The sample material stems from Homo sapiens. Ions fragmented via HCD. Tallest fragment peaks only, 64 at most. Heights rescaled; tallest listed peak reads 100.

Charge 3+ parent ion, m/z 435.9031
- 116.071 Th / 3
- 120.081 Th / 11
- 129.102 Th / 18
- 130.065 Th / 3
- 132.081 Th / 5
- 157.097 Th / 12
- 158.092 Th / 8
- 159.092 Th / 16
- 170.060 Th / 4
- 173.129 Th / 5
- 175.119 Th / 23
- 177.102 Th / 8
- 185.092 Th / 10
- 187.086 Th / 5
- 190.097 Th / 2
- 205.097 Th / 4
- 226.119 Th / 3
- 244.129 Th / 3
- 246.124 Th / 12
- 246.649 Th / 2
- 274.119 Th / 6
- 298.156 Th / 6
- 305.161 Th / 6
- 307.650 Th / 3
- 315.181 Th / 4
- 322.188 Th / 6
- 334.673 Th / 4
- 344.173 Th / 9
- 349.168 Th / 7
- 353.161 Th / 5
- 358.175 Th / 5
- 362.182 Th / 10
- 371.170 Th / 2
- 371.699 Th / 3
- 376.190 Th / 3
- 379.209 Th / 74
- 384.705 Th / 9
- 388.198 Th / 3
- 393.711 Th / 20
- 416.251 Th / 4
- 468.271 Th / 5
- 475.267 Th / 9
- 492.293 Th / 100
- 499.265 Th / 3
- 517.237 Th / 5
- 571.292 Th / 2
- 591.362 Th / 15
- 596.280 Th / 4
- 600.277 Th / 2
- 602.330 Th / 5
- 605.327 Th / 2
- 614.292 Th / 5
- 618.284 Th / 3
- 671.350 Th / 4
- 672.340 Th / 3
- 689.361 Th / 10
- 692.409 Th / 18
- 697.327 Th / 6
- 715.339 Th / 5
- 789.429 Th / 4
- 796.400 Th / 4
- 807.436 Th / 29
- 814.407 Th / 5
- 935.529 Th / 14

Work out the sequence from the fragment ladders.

The 3+ precursor at m/z 435.9031 corresponds to a neutral mass of 1304.687 Da.

In the y series, reading runs from the C-terminus and begins at water plus a proton (19.018):
y1 175.119: +156.101 = R
y2 322.188: +147.069 = F
y3 379.209: +57.021 = G
y4 492.293: +113.084 = L/I
y5 591.362: +99.069 = V
y6 692.409: +101.047 = T
y7 807.436: +115.027 = D
y8 935.529: +128.093 = K
From the last y ion to the intact peptide (MH+): 370.17 = an unassigned stretch

b series, reading in from the N-terminus, initial value a proton (1.007):
b2 185.092: +184.085 = maybe P + S; order not shown
b3 371.170: +186.078 = W
b4 499.265: +128.095 = K
b5 614.292: +115.027 = D
b6 715.339: +101.047 = T
b7 814.407: +99.068 = V

Putting the steps together: [184.085]WKDTVLGFR. This is not a full sequence. Read L as L or I.

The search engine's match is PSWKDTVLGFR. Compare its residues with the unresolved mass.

184.085 Da is PS, whose residues add up to 184.085.
The whole peptide comes to 1304.688 Da, against 1304.687 measured.

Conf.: 99%
Assigned peaks:
| m/z | ion |
|---|---|
| 175.119 | y_1 |
| 322.188 | y_2 |
| 379.209 | y_3 |
| 492.293 | y_4 |
| 246.649 | y_4^2 |
| 591.362 | y_5 |
| 692.409 | y_6 |
| 807.436 | y_7 |
| 935.529 | y_8 |
| 468.271 | y_8^2 |
| 185.092 | b_2 |
| 371.170 | b_3 |
| 499.265 | b_4 |
| 614.292 | b_5 |
| 307.650 | b_5^2 |
| 715.339 | b_6 |
| 358.175 | b_6^2 |
| 814.407 | b_7 |
| 158.092 | y_1-NH3 |
| 305.161 | y_2-NH3 |
| 362.182 | y_3-NH3 |
| 475.267 | y_4-NH3 |
| 789.429 | y_7-H2O |
| 353.161 | b_3-H2O |
| 596.280 | b_5-H2O |
| 697.327 | b_6-H2O |
| 349.168 | b_6-H2O^2 |
| 796.400 | b_7-H2O |
| 157.097 | a_2 |
| 177.102 | internal GF-CO |
| 205.097 | internal GF |
| 244.129 | internal KD |
| 246.124 | internal SW-CO |
| 274.119 | internal SW |
| 315.181 | internal WK |
| 517.237 | internal SWKD |
| 120.081 | Imm-F |
| 159.092 | Imm-W |